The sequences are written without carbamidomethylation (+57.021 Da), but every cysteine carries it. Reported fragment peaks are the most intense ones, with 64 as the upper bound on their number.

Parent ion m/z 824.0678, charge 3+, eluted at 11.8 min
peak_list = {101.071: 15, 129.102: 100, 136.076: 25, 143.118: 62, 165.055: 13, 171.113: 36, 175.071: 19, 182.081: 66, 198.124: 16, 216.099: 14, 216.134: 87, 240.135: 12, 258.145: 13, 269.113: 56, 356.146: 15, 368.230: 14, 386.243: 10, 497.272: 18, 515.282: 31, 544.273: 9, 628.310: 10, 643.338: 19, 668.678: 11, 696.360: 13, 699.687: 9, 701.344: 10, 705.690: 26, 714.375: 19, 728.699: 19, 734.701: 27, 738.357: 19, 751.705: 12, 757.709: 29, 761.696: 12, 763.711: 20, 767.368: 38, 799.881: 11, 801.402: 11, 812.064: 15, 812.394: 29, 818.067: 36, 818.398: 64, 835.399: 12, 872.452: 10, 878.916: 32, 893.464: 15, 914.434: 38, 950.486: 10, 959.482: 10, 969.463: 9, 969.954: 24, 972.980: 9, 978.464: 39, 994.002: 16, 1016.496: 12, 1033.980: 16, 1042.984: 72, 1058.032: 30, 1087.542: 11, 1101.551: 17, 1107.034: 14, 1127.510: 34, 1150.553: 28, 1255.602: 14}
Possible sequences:
* GLSKEQASASGAQKGRTQGGSQSSY [very high, 99%]
Chemical formula: C99H164N34O40
Share of listed intensity explained: 77%
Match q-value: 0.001
From protein: Semenogelin-2 (SEMG2, Q02383)
Position in protein: 170-194
Protein's organism: Homo sapiens
Measured neutral mass: 2469.182 Da
Cleavage: one end was not made by the enzyme
Order taken from the database: G1-L2, G15-Q18
Peaks accounted for: y(1)+ 182.081 | y(2)+ 269.113 | y(3)+ 356.146 | y(11)+ 1127.510 | y(12)+ 1255.602 | y(12)++ 628.310 | y(16)++ 799.881 | y(17)++ 835.399 | y(18)++ 878.916 | y(19)++ 914.434 | y(20)++ 978.464 | y(21)++ 1042.984 | y(22)++ 1107.034 | y(22)+++ 738.357 | y(23)++ 1150.553 | y(23)+++ 767.368 | b(2)+ 171.113 | b(3)+ 258.145 | b(4)+ 386.243 | b(5)+ 515.282 | b(6)+ 643.338 | b(7)+ 714.375 | b(9)+ 872.452 | b(10)+ 959.482 | b(11)+ 1016.496 | b(12)+ 1087.542 | b(12)++ 544.273 | b(18)++ 893.464 | b(20)++ 950.486 | b(21)++ 994.002 | b(22)++ 1058.032 | b(23)++ 1101.551 | y(20)-H2O++ 969.463 | y(20)-NH3++ 969.954 | y(21)-H2O++ 1033.980 | b(3)-H2O+ 240.135 | b(4)-H2O+ 368.230 | b(5)-H2O+ 497.272 | a(2)+ 143.118 | parent-H2O+++ 818.067 | parent-NH3+++ 818.398 | int. SS 175.071 | int. SK-H2O 198.124 | int. SQ 216.099 | int. SK 216.134 | imm Q 101.071 | imm Y 136.076

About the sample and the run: The sample analysed here came from Homo sapiens. Sample conditions: material: sperm; extract: acid-extracted protamines, gel bands of protamine 1 and 2. Proteins were subjected to digestion with chymotrypsin. The measurements were made on Orbitrap Fusion Lumos.